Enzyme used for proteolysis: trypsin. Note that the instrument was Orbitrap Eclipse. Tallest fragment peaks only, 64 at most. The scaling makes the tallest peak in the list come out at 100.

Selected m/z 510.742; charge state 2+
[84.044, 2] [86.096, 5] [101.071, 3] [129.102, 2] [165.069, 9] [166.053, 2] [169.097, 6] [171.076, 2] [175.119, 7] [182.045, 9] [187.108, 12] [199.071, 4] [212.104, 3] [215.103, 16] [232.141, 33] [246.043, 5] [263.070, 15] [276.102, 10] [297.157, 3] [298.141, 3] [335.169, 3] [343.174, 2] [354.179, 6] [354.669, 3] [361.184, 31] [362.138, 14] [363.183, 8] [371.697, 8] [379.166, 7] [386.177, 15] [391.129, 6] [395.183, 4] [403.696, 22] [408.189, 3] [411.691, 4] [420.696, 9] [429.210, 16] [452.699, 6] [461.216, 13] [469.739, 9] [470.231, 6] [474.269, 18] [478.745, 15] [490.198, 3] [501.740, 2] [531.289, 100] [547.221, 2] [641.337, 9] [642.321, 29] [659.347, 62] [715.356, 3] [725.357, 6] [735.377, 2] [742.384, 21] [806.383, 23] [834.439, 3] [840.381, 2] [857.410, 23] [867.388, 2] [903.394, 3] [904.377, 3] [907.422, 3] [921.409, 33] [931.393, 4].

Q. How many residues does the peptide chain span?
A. 9 amino acid residues.

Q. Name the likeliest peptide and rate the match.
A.
- VDM(+15.99)QGIEGR | high

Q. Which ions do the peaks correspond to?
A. imm E-H2O (84.04), imm L/I (86.10), imm Q (101.07), y1 (175.12), a2 (187.11), b2 (215.10), y2 (232.14), internal DM(+15.99) (263.07), internal M(+15.99)Q (276.10), b3-CH4SO (298.14), y3-H2O (343.17), y3 (361.18), b3 (362.14), y7-CH4SO(2+) (371.70), internal DM(+15.99)Q (391.13), y7-NH3(2+) (395.18), y7(2+) (403.70), y8-NH3(2+) (452.70), y4 (474.27), precursor-CH4SO(2+) (478.75), b4 (490.20), precursor-H2O(2+) (501.74), y5 (531.29), b5 (547.22), y6-H2O (641.34), y6-NH3 (642.32), y6 (659.35), y7-CH4SO (742.38), y7 (806.38), y8-CH4SO (857.41), y8-H2O (903.39), y8-NH3 (904.38), y8 (921.41)

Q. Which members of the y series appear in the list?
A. y1, y2, y3, y4, y5, y6, y7 and y8.

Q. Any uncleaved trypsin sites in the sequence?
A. Zero missed sites.

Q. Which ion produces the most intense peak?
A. The peak at m/z 531.289 is the ion y5, which here means the last 5 residues (GIEGR), charge 1+.